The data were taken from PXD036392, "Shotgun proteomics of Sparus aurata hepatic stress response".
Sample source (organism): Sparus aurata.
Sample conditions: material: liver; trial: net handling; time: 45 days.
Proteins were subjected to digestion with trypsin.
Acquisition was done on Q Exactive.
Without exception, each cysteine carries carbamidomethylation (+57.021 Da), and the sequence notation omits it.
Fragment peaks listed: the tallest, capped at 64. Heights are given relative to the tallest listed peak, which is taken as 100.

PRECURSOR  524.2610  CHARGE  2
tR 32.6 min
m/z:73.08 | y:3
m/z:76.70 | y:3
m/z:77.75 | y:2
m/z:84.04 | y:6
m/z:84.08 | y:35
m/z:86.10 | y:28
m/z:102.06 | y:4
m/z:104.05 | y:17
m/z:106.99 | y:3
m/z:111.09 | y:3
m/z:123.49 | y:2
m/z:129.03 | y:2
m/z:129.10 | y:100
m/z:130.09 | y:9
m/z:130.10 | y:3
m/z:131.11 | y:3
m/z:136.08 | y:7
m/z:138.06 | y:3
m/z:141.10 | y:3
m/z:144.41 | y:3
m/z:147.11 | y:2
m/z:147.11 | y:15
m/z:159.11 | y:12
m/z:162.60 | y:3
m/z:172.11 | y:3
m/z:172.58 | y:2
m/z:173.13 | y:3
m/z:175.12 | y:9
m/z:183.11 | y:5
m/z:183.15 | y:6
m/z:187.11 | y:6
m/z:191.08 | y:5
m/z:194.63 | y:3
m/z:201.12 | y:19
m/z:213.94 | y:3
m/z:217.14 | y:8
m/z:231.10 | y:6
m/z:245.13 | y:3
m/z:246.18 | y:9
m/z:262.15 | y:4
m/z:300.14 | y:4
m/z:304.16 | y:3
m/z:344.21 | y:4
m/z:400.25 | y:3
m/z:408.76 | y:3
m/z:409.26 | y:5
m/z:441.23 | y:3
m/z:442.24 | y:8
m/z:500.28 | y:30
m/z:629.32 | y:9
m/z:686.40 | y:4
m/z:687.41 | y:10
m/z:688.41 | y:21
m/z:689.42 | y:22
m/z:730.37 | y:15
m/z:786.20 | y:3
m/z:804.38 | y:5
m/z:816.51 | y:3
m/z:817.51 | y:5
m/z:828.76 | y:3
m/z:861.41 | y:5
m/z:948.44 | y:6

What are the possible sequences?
{"VSMTEPVER": "very high"}

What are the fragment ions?
y1 = 175.12, y2 = 304.16, y4 = 500.28, y5 = 629.32, y6 = 730.37, y7 = 861.41, y8 = 948.44, b2 = 187.11, b3-H2O = 300.14, a2 = 159.11, imm. E-H2O = 84.04, imm. E = 102.06, imm. M = 104.05

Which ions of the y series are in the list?
y1, y2, y4, y5, y6, y7 and y8.

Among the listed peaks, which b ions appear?
b2.

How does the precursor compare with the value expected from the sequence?
Against the calculated m/z of 524.2606, the error is +0.8 ppm.